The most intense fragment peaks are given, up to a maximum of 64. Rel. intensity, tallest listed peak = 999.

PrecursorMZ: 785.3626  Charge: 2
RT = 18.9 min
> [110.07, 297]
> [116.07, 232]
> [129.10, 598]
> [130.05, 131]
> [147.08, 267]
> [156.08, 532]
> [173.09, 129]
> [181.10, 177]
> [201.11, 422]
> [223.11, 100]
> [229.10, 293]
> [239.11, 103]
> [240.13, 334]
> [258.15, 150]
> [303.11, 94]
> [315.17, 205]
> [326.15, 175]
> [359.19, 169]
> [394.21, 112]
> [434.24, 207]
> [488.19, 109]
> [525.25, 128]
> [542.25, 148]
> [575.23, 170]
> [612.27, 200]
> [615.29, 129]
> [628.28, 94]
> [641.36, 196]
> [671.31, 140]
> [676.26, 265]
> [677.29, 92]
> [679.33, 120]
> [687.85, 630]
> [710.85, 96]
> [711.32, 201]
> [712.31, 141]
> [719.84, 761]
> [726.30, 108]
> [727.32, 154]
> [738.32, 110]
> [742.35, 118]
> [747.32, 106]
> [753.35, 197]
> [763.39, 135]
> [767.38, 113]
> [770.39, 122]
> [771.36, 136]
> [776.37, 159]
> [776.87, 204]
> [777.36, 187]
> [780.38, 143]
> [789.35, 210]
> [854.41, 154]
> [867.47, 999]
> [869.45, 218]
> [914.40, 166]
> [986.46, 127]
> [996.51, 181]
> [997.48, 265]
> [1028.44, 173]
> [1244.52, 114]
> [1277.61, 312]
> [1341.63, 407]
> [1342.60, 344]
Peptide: MPPAQQQITSGQM(+15.99)H (99%)
Modified residues: oxidation on M13; Explained intensity: 43%; Bond coverage: 10 of 13; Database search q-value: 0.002; Source protein: Talin-1 (TLN1, Q9Y490); Protein positions: 468-481; Organism: Homo sapiens
Fragment ions: 719.84 (y13^2+), 687.85 (y13-CH4SO^2+), 156.08 (y1), 201.11 (a2), 1341.63 (y12), 110.07 (imm H), 229.10 (b2), 676.26 (y6), 789.35 (y7), 776.87 (precursor-H2O^2+ isotope), 711.32 (y13-NH3^2+), 612.27 (y6-CH4SO), 326.15 (b3), 1028.44 (y9-NH3), 575.23 (y5), 359.19 (int ITSG), 776.37 (precursor-H2O^2+), 671.31 (y12^2+), 771.36 (y7-H2O), 525.25 (b5), 394.21 (int PPAQ), 488.19 (y4), 710.85 (y13-H2O^2+), 303.11 (y2)

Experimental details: In terms of species, the sample is from Homo sapiens. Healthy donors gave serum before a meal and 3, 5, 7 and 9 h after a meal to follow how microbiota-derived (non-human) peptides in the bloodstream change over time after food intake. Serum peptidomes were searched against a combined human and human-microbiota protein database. Conditions of this sample: material: blood serum; clinical group: healthy; extract: endogenous peptides (below 10 kDa ultrafiltrate, C18 desalted). The peptides went into the measurement without being digested by a protease. Acquired on Q Exactive HF.